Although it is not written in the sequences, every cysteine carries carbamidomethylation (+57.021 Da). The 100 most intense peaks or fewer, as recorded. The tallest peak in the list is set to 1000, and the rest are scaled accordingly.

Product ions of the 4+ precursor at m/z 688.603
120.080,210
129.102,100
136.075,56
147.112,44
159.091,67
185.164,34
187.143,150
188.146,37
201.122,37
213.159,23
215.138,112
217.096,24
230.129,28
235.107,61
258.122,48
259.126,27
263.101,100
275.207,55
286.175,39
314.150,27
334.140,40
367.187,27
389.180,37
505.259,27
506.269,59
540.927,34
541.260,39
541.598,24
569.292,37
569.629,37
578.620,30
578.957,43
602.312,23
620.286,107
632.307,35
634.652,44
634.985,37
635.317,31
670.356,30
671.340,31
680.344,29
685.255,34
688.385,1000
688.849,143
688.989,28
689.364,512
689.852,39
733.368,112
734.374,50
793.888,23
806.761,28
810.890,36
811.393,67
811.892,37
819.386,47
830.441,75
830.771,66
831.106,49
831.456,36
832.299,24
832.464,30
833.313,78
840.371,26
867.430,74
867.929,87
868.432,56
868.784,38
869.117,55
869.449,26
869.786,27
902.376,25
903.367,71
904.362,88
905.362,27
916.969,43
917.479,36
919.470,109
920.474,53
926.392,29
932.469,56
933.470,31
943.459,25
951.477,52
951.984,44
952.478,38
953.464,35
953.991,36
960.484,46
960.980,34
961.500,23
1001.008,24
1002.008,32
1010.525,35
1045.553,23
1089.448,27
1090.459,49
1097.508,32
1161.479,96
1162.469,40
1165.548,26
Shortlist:
* FDAAAEKLSGLGHAHDLVSVIDDDKK (confidence 0.90)
Modifications: none | Calculated monoisotopic mass: 2750.3875 Da | Bond coverage: 12 of 25 | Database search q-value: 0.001 | Protein: Guanyl-specific ribonuclease pgl-1 (pgl-1, Q9TZQ3) | Location: 92-117
Ions assigned: 120.080 (imm F), 129.102 (y1-H2O+), 147.112 (y1+), 235.107 (a2+), 263.101 (b2+), 275.207 (y2+), 286.175 (VSV internal), 334.140 (b3+), 367.187 (y6++), 505.259 (y4+), 540.927 (b16+++), 541.260 (b16+++ isotope), 541.598 (b16+++ 2nd isotope), 578.620 (b17+++), 578.957 (b17+++ isotope), 620.286 (y5+), 733.368 (y6+), 734.374 (y6+ isotope), 806.761 (y23+++), 810.890 (b16++), 811.393 (b16++ isotope), 811.892 (b16++ 2nd isotope), 830.441 (y24+++), 830.771 (y24+++ isotope), 831.106 (y24+++ 2nd isotope), 867.430 (b17++), 867.929 (b17++ isotope), 868.432 (b17++ 2nd isotope), 868.784 (y25+++), 869.117 (y25+++ isotope), 869.449 (y25+++ 2nd isotope), 869.786 (y25+++ 3rd isotope), 916.969 (b18++), 917.479 (b18++ isotope), 919.470 (y8+), 920.474 (y8+ isotope), 951.477 (b19-H2O++), 951.984 (b19-H2O++ isotope), 952.478 (b19-H2O++ 2nd isotope), 960.484 (b19++), 960.980 (b19++ isotope), 1001.008 (b20-H2O++)

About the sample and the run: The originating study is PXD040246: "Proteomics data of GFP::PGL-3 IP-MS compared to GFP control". The biological source of the sample is Caenorhabditis elegans. The sample: material: embryos; treatment: heat stress (26 °C); extract: GFP-Trap immunoprecipitation. Digested with trypsin. These are HCD spectra acquired on Orbitrap Exploris 480.